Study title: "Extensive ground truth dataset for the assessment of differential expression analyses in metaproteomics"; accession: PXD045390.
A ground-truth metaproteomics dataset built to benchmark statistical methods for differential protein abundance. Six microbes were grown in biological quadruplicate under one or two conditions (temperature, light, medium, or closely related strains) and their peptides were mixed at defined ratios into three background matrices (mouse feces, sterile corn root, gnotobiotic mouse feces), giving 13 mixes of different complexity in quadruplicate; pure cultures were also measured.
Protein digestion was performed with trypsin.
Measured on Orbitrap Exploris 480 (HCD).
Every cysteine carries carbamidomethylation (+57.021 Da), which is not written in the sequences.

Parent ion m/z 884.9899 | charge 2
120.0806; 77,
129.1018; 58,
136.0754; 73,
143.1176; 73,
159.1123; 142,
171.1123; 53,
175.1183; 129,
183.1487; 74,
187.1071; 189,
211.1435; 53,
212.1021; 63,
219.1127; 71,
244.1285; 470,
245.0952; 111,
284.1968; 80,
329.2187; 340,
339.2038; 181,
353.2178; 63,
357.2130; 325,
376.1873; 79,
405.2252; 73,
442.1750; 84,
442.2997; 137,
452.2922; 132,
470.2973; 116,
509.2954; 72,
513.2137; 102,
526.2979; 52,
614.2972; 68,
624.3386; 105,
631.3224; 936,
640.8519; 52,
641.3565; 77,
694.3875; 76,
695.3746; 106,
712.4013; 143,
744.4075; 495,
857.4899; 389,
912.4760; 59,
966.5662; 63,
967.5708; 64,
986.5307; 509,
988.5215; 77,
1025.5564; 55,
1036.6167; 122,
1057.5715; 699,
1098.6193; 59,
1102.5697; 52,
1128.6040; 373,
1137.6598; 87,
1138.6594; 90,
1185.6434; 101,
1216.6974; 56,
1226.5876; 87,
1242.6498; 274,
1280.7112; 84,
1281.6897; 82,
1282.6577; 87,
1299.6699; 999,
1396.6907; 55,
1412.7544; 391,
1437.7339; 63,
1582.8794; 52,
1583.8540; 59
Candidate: SVGLLGNAAEILPEMVR
Probability correct: 0.99
Mods: none
Calculated monoisotopic mass: 1767.9553 Da
Mass error: +5.6 ppm
Cleavages seen: 13 of 16
Measured neutral mass: 1767.965 Da
Order not shown by the fragments: S1-V2, P13-E14, M15-V16
Peak assignments:
- y1 +R, 175.1183
- y3 +MV, 405.2252
- y5 +PE, 631.3224
- y6 +L, 744.4075
- y7 +I, 857.4899
- y8 +E, 986.5307
- y9 +A, 1057.5715
- y10 +A, 1128.6040
- y11 +N, 1242.6498
- y12 +G, 1299.6699
- y13 +L, 1412.7544
- b2 +SV, 187.1071
- b3 +G, 244.1285
- b4 +L, 357.2130
- b5 +L, 470.2973
- b7 +GN, 641.3565
- b8 +A, 712.4013
- b10 +AE, 912.4760
- b11 +I, 1025.5564
- y5-NH3, 614.2972
- y12-NH3, 1282.6577
- b4-H2O, 339.2038
- b5-H2O, 452.2922
- b7-NH3, 624.3386
- b8-H2O, 694.3875
- b8-NH3, 695.3746
- a2, 159.1123
- a4, 329.2187
- a5, 442.2997
- GL-CO internal, 143.1176
- GL internal, 171.1123
- LP-CO internal, 183.1487
- LP internal, 211.1435
- GLL internal, 284.1968